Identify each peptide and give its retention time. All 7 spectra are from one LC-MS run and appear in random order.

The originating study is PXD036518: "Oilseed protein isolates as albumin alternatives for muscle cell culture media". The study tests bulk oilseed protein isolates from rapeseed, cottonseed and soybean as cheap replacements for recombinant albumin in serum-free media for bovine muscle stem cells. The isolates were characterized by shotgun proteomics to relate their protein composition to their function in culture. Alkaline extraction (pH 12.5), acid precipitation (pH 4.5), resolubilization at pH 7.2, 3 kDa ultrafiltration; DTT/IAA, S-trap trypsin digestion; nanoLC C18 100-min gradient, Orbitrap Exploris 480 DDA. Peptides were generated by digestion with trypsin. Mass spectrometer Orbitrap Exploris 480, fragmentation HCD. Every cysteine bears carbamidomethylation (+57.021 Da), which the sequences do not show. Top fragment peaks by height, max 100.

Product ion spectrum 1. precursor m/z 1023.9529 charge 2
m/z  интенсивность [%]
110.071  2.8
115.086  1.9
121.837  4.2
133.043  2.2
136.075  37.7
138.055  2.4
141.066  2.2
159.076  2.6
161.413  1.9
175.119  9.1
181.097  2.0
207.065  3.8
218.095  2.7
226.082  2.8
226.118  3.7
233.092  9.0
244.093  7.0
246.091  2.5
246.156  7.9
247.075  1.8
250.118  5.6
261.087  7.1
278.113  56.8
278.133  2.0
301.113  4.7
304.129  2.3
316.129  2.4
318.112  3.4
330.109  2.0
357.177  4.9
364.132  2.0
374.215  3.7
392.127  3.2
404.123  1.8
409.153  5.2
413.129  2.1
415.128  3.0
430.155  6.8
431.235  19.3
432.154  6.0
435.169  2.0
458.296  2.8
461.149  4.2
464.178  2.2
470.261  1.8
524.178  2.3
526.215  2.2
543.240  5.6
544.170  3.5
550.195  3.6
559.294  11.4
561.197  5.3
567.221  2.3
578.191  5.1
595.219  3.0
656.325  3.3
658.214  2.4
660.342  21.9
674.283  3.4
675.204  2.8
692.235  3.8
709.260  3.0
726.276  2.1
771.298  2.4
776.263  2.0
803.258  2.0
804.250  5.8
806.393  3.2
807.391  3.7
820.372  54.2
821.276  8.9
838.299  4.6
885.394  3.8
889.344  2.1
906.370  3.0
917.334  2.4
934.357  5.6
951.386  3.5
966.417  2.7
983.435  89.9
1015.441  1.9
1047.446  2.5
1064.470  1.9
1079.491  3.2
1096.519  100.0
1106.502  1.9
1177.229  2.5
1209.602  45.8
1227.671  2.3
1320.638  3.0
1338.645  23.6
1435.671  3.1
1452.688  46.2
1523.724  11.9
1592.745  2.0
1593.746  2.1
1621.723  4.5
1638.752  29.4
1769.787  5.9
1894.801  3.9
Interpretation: YNMN[+0.9840]ANEILYCTQGQAR, probability 0.99
Peak assignments:
immonium C(cam)	133.043
immonium Y	136.075
y(1)	175.119
internal NM-28	218.095
internal NE-18	226.082
internal NE	244.093
internal NM	246.091
y(2)	246.156
internal MN[+0.9840]	247.075
a(2)	250.118
b(2)-17	261.087
b(2)	278.113
internal N[+0.9840]AN	301.113
internal MN[+0.9840]A	318.112
internal NEI	357.177
y(3)	374.215
b(3)-17	392.127
b(3)	409.153
internal N[+0.9840]ANE	430.155
y(4)	431.235
internal NMN[+0.9840]A	432.154
internal NEIL	470.261
b(4)	524.178
y(5)	559.294
a(5)	567.221
b(5)-17	578.191
b(5)	595.219
y(6)	660.342
b(6)-17	692.235
b(6)	709.260
y(7)	820.372
b(7)-17	821.276
b(7)	838.299
y(15)^2	885.394
b(8)-17	934.357
b(8)	951.386
y(8)-17	966.417
y(8)	983.435
prec-17^2	1015.441
b(9)-17	1047.446
b(9)	1064.470
y(9)-17	1079.491
y(9)	1096.519
y(10)	1209.602
y(11)-18	1320.638
y(11)	1338.645
y(12)-17	1435.671
y(12)	1452.688
y(13)	1523.724
y(14)-17	1621.723
y(14)	1638.752
y(15)	1769.787
Recorded at 50.8 min

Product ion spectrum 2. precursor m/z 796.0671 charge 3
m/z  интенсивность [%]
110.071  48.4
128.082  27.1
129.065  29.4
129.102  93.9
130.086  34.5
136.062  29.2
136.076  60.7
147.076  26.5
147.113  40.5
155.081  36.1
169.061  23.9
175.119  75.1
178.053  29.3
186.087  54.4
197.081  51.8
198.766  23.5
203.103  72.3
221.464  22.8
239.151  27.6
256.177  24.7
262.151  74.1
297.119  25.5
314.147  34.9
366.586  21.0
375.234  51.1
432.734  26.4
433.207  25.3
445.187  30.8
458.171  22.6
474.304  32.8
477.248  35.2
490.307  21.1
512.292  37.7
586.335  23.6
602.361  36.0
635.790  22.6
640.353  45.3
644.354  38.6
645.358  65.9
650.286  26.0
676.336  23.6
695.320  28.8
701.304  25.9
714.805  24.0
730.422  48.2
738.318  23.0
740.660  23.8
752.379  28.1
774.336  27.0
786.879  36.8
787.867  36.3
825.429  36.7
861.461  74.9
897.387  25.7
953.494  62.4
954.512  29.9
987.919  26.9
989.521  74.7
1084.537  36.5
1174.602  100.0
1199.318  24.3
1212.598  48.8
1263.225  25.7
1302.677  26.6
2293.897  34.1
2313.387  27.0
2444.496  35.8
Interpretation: VRQQQGQQMQGQQMQQVISR, probability 0.99
Peak assignments:
y(1)	175.119
b(2)-17	239.151
b(2)	256.177
y(2)	262.151
internal QQG	314.147
y(3)	375.234
internal GQQM	445.187
y(4)	474.304
b(8)^2	477.248
b(4)	512.292
y(5)	602.361
b(5)	640.353
y(6)	730.422
b(7)	825.429
y(7)	861.461
b(8)	953.494
y(8)	989.521
b(9)	1084.537
y(10)	1174.602
b(10)	1212.598
Recorded at 35.1 min

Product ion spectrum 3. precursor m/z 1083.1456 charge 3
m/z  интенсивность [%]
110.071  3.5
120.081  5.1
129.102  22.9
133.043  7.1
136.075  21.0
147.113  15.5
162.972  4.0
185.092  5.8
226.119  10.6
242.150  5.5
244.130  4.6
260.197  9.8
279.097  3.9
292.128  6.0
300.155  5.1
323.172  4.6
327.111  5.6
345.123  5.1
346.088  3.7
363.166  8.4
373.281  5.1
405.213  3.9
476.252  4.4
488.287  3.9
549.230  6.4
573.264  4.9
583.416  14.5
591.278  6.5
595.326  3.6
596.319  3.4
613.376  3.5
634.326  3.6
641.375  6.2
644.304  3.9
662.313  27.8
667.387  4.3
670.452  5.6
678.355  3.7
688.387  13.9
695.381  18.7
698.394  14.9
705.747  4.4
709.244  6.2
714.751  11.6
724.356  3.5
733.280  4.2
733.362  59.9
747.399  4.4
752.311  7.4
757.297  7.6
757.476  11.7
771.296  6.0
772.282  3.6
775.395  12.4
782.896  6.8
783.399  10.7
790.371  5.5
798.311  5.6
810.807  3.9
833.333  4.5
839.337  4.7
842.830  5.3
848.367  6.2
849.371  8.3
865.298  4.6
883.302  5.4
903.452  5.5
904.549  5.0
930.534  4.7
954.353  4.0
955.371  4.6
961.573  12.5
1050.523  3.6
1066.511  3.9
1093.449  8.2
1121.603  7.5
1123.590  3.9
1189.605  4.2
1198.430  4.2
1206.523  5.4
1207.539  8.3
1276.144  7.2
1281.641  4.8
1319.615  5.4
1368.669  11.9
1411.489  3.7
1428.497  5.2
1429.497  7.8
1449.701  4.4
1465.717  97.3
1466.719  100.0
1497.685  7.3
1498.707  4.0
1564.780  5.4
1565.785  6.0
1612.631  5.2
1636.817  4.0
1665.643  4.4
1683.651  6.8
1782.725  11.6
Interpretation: YDKTDESDEN[+0.9840]DDLAAVPSCCGFSSPLLIK, probability 0.95
Peak assignments:
immonium F	120.081
y(1)-18	129.102
immonium C(cam)	133.043
immonium Y	136.075
y(1)	147.113
internal PS	185.092
internal AAV	242.150
internal DK	244.130
y(2)	260.197
b(2)	279.097
internal GFS	292.128
internal DLA	300.155
internal PSC-18	327.111
internal PSC	345.123
internal N[+0.9840]DD	346.088
y(3)	373.281
y(5)	583.416
y(6)	670.452
b(12)-18^2	705.747
internal PSCCGF	709.244
b(12)^2	714.751
y(13)-18^2	724.356
y(13)^2	733.362
b(6)	752.311
y(7)	757.476
b(13)^2	771.296
y(14)^2	782.896
y(14)^2 iso1	783.399
b(15)-18^2	833.333
b(7)	839.337
y(8)	904.549
y(9)	961.573
y(10)	1121.603
b(10)	1198.430
y(11)	1281.641
y(12)	1368.669
b(12)	1428.497
b(12) iso1	1429.497
y(13)	1465.717
y(13) iso1	1466.719
y(14)	1564.780
y(14) iso1	1565.785
b(14)	1612.631
b(15)-18	1665.643
b(15)	1683.651
b(16)	1782.725
Recorded at 57.9 min

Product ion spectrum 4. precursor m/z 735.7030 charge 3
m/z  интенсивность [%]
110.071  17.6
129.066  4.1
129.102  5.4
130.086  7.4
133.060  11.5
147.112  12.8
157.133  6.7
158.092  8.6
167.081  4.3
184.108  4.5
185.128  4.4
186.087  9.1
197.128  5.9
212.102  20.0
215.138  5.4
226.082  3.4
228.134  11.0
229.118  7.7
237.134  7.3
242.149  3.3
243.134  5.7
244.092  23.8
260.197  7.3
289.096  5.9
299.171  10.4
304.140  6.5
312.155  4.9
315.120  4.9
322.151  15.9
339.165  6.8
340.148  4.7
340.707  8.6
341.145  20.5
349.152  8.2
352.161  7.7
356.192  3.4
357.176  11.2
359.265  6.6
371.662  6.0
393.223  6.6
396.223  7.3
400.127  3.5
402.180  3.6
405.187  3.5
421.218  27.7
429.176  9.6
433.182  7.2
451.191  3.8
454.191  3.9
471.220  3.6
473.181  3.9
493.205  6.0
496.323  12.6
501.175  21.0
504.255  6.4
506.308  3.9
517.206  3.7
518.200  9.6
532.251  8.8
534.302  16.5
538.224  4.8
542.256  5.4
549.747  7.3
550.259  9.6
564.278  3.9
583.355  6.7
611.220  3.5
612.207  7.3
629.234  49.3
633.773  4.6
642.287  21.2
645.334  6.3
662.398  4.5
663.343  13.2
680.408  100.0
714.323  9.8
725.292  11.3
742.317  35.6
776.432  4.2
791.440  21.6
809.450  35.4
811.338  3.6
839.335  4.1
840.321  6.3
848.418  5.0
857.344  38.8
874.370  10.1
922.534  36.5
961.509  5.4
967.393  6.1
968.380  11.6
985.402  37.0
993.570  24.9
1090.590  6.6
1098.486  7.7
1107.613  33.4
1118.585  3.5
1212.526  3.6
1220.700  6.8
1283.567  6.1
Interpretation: PNECQLDQLNALEPSHVLK, probability 0.99
Peak assignments:
immonium H	110.071
y(1)-18	129.102
y(1)-17	130.086
y(1)	147.112
internal AL-28	157.133
internal NA-28	158.092
a(2)	184.108
internal AL	185.128
internal NA	186.087
b(2)	212.102
internal LE-28	215.138
internal NE-18	226.082
internal LN	228.134
internal LD	229.118
internal HV	237.134
internal QL	242.149
internal LE	243.134
internal NE	244.092
y(2)	260.197
internal CQ	289.096
internal LNA	299.171
internal PSH-18	304.140
internal PSH	322.151
y(6)^2	340.707
b(3)	341.145
internal QLN	356.192
internal QLD	357.176
y(3)	359.265
y(7)-18^2	396.223
internal CQL	402.180
internal PSHV	421.218
internal EPSH	451.191
internal DQLN	471.220
a(4)	473.181
y(4)	496.323
b(4)	501.175
internal CQLD	517.206
internal PSHVL	534.302
y(5)	583.355
b(5)-18	611.220
b(5)-17	612.207
b(5)	629.234
y(6)-18	662.398
y(6)	680.408
a(6)	714.323
b(6)-17	725.292
b(6)	742.317
y(7)-18	791.440
y(7)	809.450
b(7)-18	839.335
b(7)-17	840.321
b(7)	857.344
y(8)	922.534
b(8)-18	967.393
b(8)-17	968.380
b(8)	985.402
y(9)	993.570
y(10)-17	1090.590
b(9)	1098.486
y(10)	1107.613
b(10)	1212.526
y(11)	1220.700
b(11)	1283.567
Recorded at 60.6 min

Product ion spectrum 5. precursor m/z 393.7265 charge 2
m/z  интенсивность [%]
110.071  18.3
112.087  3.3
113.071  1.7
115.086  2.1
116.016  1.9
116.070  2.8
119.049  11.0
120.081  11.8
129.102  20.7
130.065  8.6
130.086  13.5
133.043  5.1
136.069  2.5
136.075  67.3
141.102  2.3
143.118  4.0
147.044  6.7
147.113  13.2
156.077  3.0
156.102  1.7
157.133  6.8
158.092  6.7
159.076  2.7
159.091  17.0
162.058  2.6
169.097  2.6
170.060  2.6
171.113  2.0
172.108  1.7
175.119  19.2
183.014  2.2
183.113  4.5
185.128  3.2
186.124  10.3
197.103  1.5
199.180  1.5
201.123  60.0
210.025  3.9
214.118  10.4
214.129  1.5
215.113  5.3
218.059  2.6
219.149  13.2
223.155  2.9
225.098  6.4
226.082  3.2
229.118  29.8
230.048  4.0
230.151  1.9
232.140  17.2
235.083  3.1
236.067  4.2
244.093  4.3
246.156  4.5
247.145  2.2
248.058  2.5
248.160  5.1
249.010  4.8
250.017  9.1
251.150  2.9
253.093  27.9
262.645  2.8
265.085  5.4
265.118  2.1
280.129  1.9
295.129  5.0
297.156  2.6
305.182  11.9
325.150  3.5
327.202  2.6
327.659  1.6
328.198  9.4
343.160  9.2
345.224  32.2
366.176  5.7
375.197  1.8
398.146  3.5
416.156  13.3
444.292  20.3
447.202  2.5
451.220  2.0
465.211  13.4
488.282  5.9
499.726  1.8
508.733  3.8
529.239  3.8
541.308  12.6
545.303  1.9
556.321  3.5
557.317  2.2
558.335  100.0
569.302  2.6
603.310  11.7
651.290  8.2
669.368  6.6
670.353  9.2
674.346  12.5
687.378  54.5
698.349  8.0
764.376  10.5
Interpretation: VENVLGR, probability 0.99
Peak assignments:
immonium R-17	112.087
internal LG-28	143.118
y(1)-17	158.092
internal LG	171.113
y(1)	175.119
internal NV-28	186.124
a(2)	201.123
internal NV	214.118
y(2)-18	214.129
y(2)-17	215.113
internal EN-18	226.082
b(2)	229.118
y(2)	232.140
internal EN	244.093
b(3)-18	325.150
internal NVL	327.202
y(3)-17	328.198
b(3)	343.160
y(3)	345.224
y(4)	444.292
y(5)-17	541.308
y(5)	558.335
y(6)-18	669.368
y(6)-17	670.353
y(6)	687.378
Recorded at 34.3 min

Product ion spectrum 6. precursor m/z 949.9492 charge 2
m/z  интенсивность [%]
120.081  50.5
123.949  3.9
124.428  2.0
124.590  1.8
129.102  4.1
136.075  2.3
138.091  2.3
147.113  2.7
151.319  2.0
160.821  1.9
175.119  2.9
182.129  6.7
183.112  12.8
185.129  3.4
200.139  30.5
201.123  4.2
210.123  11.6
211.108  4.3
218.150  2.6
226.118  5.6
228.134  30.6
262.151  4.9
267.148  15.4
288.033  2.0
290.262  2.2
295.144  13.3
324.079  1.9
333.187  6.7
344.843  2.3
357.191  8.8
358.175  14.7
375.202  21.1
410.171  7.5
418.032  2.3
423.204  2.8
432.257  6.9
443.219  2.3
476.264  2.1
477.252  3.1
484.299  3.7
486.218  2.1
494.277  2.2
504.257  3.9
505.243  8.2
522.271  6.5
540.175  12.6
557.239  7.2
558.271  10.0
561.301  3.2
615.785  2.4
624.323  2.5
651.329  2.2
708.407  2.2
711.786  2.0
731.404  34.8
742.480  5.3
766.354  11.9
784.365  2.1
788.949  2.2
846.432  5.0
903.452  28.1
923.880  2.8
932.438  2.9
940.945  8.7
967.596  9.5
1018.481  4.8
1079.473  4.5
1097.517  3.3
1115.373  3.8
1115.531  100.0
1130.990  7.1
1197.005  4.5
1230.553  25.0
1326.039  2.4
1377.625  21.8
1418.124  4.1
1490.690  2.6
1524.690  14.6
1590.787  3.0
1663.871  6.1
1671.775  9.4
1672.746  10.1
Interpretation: QVFFFDPDGN[+0.9840]GLEVASR, probability 0.99
Peak assignments:
immonium F	120.081
y(1)	175.119
a(2)	200.139
b(2)-18	210.123
b(2)-17	211.108
b(2)	228.134
y(2)	262.151
internal FF-28	267.148
internal FF	295.144
y(3)	333.187
b(3)-18	357.191
b(3)-17	358.175
b(3)	375.202
internal FFD	410.171
y(4)	432.257
a(4)	494.277
b(4)-18	504.257
b(4)-17	505.243
b(4)	522.271
internal FFFD	557.239
y(11)^2	558.271
y(5)	561.301
y(12)^2	615.785
b(5)-18	651.329
y(7)	731.404
b(6)-18	766.354
b(6)	784.365
y(8)	846.432
y(9)	903.452
prec-18^2	940.945
y(10)	1018.481
y(11)-18	1097.517
y(11)	1115.531
y(12)	1230.553
y(13)	1377.625
y(14)	1524.690
y(15)	1671.775
Recorded at 64.6 min

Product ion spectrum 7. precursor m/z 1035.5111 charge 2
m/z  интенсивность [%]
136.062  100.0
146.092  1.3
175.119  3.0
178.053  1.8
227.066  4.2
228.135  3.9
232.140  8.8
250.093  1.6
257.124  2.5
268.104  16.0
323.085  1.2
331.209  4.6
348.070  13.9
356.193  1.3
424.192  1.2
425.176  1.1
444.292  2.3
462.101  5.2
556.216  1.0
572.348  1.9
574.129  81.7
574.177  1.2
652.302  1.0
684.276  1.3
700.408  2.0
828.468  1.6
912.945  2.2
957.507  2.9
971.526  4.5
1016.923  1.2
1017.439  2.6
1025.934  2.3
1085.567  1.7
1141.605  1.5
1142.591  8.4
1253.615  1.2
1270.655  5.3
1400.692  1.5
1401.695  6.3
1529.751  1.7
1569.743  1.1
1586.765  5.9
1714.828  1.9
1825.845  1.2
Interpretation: VQQQGQMQGQQ[+0.9840]QQQIVGR, probability 0.90
Peak assignments:
y(1)	175.119
b(2)	228.135
y(2)	232.140
y(3)	331.209
b(3)	356.193
y(4)	444.292
y(5)	572.348
b(6)-17	652.302
y(6)	700.408
y(7)	828.468
y(8)	957.507
y(9)	1085.567
y(10)	1142.591
y(11)-17	1253.615
y(11)	1270.655
y(12)	1401.695
y(13)	1529.751
y(14)-17	1569.743
y(14)	1586.765
y(15)	1714.828
y(16)-17	1825.845
Recorded at 35.0 min